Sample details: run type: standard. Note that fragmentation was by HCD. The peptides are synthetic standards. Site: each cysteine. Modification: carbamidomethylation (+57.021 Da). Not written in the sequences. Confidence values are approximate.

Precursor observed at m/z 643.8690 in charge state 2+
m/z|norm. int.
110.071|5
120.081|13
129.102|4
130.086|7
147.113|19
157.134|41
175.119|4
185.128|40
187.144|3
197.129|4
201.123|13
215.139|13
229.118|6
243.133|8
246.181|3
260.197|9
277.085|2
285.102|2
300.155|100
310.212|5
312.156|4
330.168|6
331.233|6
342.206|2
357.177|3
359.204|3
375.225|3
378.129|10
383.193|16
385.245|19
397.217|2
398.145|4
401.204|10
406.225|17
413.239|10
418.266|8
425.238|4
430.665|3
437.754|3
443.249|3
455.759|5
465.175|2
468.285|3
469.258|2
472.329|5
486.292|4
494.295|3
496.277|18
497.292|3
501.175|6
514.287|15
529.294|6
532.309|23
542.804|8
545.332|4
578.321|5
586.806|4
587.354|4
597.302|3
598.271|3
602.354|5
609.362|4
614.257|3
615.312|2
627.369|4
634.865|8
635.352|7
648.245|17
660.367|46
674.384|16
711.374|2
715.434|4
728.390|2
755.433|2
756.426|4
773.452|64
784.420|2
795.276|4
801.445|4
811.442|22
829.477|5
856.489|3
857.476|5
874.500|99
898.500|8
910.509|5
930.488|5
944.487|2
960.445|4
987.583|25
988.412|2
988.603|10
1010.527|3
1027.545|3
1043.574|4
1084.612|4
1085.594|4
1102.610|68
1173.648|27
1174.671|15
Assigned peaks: 147.113 y1; 260.197 y2; 331.233 y3; 418.266 y4; 532.309 y5; 660.367 y6; 773.452 y7; 874.500 y8; 437.754 y8^2; 987.583 y9; 494.295 y9^2; 1102.610 y10; 1173.648 y11; 185.128 b2; 300.155 b3; 413.239 b4; 514.287 b5; 627.369 b6; 755.433 b7; 1027.545 b10; 129.102 y1-H2O; 130.086 y1-NH3; 756.426 y7-NH3; 856.489 y8-H2O; 857.476 y8-NH3; 542.804 y10-H2O^2; 578.321 y11-H2O^2; 496.277 b5-H2O; 609.362 b6-H2O; 157.134 a2; 385.245 a4; 486.292 a5; 634.865 parent-H2O^2; 635.352 parent-NH3^2; 187.144 int. LT-CO; 197.129 int. LT-H2O; 201.123 int. DL-CO; 215.139 int. LT; 229.118 int. DL; 312.156 int. DLT-H2O; 330.168 int. DLT; 401.204 int. ADLT; 443.249 int. DLTL
Rank 1: IADLTLQNSAIK (99%)
Explained intensity: 71%; Cleavages seen: 11 of 11; Precursor neutral mass: 1285.723 Da; Order taken from the database: none
Likely also present: ELLEQQGIDIK, 2+, precursor 643.35. Ions: 243.133 b2; 375.225 y3; 545.332 y5; 801.445 y7; 930.488 y8; 1043.574 y9